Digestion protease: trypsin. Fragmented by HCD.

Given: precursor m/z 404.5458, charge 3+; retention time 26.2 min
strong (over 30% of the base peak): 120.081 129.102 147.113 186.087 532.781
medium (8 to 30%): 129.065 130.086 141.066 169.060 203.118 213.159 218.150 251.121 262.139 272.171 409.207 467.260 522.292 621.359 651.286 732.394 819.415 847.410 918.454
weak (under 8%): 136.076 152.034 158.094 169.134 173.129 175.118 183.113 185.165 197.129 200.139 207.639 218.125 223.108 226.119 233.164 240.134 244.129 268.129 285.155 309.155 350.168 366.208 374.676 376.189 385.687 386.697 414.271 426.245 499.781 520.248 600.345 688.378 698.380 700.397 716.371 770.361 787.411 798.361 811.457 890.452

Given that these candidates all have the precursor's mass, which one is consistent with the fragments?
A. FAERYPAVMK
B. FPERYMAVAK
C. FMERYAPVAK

Option C: FMERYAPVAK. Count the b and y ions that match: 2 for A, 3 for B and 7 for C.

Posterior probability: 0.99
Fragment assignments:
imm(F): 120.081
y1-18: 129.102
y1-17: 130.086
imm(Y): 136.076
y1: 147.113
y2-18: 200.139
y4^2+: 207.639
y2: 218.150
a2: 251.121
y4: 414.271
y8^2+: 467.260
internal ERYA: 520.248
y9^2+: 532.781
a6: 770.361
b6: 798.361
Probably co-isolated: GQVLFDK, charge 2, m/z 403.72; its peaks: b2 186.087, y2 262.139, b3 285.155, y3 409.207, y4 522.292, y5 621.359